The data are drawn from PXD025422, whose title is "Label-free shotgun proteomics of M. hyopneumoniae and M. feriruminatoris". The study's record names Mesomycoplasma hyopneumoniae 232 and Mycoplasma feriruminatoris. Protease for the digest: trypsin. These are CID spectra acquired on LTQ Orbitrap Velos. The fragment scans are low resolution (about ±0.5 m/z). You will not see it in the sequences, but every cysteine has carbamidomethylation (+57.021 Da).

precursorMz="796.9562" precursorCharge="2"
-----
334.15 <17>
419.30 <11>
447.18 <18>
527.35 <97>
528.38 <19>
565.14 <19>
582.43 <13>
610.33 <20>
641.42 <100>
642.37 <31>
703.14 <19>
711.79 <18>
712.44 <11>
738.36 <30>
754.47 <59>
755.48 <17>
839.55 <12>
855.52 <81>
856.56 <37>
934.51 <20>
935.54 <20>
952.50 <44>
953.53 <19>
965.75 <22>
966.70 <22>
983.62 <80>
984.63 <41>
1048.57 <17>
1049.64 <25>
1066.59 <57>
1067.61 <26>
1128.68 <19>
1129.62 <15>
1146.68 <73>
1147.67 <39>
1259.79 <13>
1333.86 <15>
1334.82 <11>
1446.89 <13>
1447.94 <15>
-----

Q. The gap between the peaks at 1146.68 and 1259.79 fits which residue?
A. The residue matching the gap of 113.11 is leucine or isoleucine (L/I), residue mass 113.08.

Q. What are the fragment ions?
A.
y5	527.35
y6 +N	641.42
y7 +L	754.47
y8 +T	855.52
y9 +Q	983.62
y10 +Y	1146.68
y11 +L	1259.79
b3 +VAY	334.15
b4 +L	447.18
b5 +Y	610.33
b6 +Q	738.36
b7 +T	839.55
b8 +L	952.50
b9 +N	1066.59
b12 +PGL	1333.86
b13 +L	1446.89
y10-H2O	1128.68
y12-H2O^2	703.14
b8-H2O	934.51
b9-H2O	1048.57
a4	419.30
a5	582.43
y5+i	528.38
y6+i	642.37
y7+i	755.48
y8+i	856.56
b8+i	953.53
y9+i	984.63
b9+i	1067.61
y10+i	1147.67
b12+i	1334.82
b13+i	1447.94

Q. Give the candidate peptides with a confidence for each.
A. VAYLYQTLNPGLLK
Certainty: secure, 99%
Close rivals: n/a

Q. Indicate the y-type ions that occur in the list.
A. y5, y6, y7, y8, y9, y10 and y11.

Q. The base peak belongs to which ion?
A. At m/z 641.42 the ion is y6, which denotes the last 6 residues (NPGLLK), charge 1+.